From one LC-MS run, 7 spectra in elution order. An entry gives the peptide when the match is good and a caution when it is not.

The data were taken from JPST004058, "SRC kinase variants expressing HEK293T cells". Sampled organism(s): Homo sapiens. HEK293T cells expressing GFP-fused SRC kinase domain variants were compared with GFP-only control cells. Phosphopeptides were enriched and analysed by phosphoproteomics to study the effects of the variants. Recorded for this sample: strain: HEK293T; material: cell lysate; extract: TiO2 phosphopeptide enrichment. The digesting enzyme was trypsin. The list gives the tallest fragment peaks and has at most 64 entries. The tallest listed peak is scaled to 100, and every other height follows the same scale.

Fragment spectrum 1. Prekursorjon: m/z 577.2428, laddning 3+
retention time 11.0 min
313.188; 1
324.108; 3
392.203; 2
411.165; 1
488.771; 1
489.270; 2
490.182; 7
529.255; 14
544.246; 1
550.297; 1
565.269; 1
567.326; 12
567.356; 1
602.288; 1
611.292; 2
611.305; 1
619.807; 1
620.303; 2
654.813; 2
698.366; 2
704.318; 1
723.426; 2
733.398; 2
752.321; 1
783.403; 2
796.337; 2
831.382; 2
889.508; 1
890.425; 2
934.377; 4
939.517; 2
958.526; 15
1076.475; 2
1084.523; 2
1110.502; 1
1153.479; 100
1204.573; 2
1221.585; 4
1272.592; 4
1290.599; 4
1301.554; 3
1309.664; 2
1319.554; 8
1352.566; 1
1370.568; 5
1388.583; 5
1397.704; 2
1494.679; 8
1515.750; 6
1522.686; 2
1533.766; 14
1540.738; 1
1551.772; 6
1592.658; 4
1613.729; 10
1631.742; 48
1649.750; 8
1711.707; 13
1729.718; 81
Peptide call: HS[Phospho]DSIARSPC[Carbamidomethyl]KS[Phospho]PK (long shot, 35%) / HSDS[Phospho]IARSPC[Carbamidomethyl]KS[Phospho]PK (long shot, 30%) / HSDSIARS[Phospho]PC[Carbamidomethyl]KS[Phospho]PK (long shot, 25%)
Same sequence; the site is what is uncertain.
Protein's organism: Homo sapiens
Annotated peaks (first sequence): 313.188 y3-H3PO4 | 411.165 y3 | 611.292 b11-H3PO4^2+ | 698.366 y6-H3PO4 | 704.318 y12-H2O^2+ | 796.337 y6 | 934.377 b8 | 1110.502 y9 | 1221.585 b11-H3PO4 | 1301.554 b11-H2O | 1319.554 b11 | 1388.583 b12-H3PO4 | 1494.679 y13-H3PO4 | 1592.658 y13 | 1729.718 precursor

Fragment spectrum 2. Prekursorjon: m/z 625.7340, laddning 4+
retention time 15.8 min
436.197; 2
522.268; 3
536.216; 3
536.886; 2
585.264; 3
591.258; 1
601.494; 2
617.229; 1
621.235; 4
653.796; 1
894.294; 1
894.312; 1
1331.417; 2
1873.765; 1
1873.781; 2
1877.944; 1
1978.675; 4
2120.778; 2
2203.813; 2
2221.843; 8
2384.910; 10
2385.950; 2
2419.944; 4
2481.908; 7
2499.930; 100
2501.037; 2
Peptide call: DYTY[Phospho]RDY[Phospho]GHSSSRDDYPSR (toss-up, 45%) / DY[Phospho]TYRDY[Phospho]GHSSSRDDYPSR (long shot, 30%) / DYT[Phospho]YRDY[Phospho]GHSSSRDDYPSR (long shot, 5%) / DY[Phospho]TY[Phospho]RDYGHSSSRDDYPSR (long shot, 5%)
Same sequence; the site is what is uncertain.
Annotated peaks (first sequence): 436.197 y11^3+ | 522.268 y4 | 536.216 y13^3+ | 585.264 y10^2+ | 621.235 precursor-H2O^4+ | 653.796 y11^2+ | 894.294 b6 | 1331.417 b9 | 1978.675 b15 | 2120.778 y16 | 2203.813 y17-H2O | 2221.843 y17 | 2384.910 y18 | 2499.930 precursor

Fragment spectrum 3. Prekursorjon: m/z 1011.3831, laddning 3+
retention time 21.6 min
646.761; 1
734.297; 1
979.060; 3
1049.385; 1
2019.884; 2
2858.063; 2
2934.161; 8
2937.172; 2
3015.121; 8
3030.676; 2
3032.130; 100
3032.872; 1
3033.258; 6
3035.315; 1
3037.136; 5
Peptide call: SSLS[Phospho]NNEC[Carbamidomethyl]GSLDKTS[Phospho]PEMSNSNNDER (long shot, 15%) / SSLSNNEC[Carbamidomethyl]GS[Phospho]LDKTS[Phospho]PEMSNSNNDER (long shot, 10%) / S[Phospho]SLSNNEC[Carbamidomethyl]GSLDKTS[Phospho]PEMSNSNNDER (long shot, 10%) / SS[Phospho]LSNNEC[Carbamidomethyl]GSLDKTS[Phospho]PEMSNSNNDER (long shot, 5%)
Same sequence; the site is what is uncertain.
Annotated peaks (first sequence): 646.761 y11^2+ | 734.297 y6 | 1049.385 b18^2+ | 2858.063 b25 | 3032.130 precursor

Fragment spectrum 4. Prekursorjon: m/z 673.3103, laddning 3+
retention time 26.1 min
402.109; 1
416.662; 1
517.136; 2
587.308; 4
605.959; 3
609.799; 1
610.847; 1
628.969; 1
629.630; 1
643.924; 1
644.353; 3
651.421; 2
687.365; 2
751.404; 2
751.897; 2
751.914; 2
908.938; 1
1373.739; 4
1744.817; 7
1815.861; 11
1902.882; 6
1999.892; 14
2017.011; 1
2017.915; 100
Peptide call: DSAY[Phospho]QSITHYRPVSASR (very likely, 85%) / DS[Phospho]AYQSITHYRPVSASR (long shot, 5%)
Same sequence; the site is what is uncertain.
Modified residues: phosphorylation on Y4
Formula: C83H129N26O31P
Protein's organism: Homo sapiens
Annotated peaks (first sequence): 402.109 internal SAY[Phospho] | 517.136 b4 | 587.308 y10^2+ | 605.959 y15^3+ | 687.365 y12^2+ | 751.404 y13^2+ | 1373.739 y12 | 1744.817 y14 | 1815.861 y15 | 1902.882 y16 | 2017.915 precursor

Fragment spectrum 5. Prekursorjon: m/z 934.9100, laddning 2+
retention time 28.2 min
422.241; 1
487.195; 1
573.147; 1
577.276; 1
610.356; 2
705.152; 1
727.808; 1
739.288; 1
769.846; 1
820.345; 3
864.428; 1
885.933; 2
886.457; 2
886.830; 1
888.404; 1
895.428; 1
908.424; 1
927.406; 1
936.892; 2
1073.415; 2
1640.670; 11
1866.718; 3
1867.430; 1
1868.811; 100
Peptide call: TKPPEGYDT[Phospho]VTLY[Phospho]PK (long shot, 30%) / TKPPEGYDTVT[Phospho]LY[Phospho]PK (long shot, 25%)
Same sequence; the site is what is uncertain.
Annotated peaks (first sequence): 487.195 y3 | 820.345 y13^2+ | 885.933 precursor-H3PO4^2+ | 888.404 b8 | 1868.811 precursor

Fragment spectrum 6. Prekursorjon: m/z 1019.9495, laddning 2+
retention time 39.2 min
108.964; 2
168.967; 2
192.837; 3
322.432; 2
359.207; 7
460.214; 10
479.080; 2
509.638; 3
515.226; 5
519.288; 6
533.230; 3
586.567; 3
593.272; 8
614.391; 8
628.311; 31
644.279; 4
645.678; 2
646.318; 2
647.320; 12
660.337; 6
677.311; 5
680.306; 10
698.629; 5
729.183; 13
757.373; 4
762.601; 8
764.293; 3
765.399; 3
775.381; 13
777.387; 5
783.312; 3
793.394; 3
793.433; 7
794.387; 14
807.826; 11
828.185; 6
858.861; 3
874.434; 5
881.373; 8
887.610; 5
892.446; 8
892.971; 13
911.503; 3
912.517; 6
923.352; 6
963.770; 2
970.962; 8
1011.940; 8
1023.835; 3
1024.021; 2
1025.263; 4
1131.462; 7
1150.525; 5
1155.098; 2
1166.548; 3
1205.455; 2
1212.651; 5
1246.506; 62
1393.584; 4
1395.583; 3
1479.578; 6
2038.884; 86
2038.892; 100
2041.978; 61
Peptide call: AC[Carbamidomethyl]TLTVFPPEENPGS[Phospho]PSR (toss-up, 55%)
Annotated peaks: 359.207 y3 | 628.311 b6-H2O | 646.318 b6 | 765.399 a7 | 775.381 b7-H2O | 793.394 b7 | 923.352 y8 | 970.962 precursor-H3PO4^2+ | 1131.462 y10-H2O | 1246.506 y11 | 1393.584 y12 | 2038.892 precursor

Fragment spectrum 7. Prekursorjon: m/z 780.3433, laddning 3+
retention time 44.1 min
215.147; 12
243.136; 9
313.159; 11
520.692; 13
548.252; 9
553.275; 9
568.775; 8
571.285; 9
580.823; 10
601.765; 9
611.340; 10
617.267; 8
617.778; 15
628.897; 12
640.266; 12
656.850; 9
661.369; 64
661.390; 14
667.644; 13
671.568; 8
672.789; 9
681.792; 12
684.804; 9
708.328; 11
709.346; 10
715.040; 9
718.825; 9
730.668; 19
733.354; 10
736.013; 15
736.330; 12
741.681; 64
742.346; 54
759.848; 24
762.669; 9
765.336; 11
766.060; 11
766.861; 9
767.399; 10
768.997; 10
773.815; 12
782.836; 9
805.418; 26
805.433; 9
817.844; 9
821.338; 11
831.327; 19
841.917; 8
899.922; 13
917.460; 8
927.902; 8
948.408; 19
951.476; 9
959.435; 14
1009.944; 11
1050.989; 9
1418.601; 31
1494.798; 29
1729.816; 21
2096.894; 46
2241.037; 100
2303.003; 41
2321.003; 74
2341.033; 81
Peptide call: ELSNS[Phospho]PLRENS[Phospho]FGSPLEFR (very likely, 85%)
Modified residues: phosphorylation on S5 and phosphorylation on S11
Formula: C95H149N27O38P2
Protein's organism: Homo sapiens
Annotated peaks: 243.136 b2 | 601.765 b10-H2O^2+ | 617.267 y10^2+ | 661.369 y5 | 672.789 y11-H2O^2+ | 681.792 y11^2+ | 718.825 b12-H3PO4^2+ | 759.848 y12^2+ | 767.399 y13-H3PO4^2+ | 805.418 y7 | 821.338 b7 | 831.327 b14-NH3^2+ | 948.408 y15^2+ | 959.435 b8-H2O | 2096.894 y17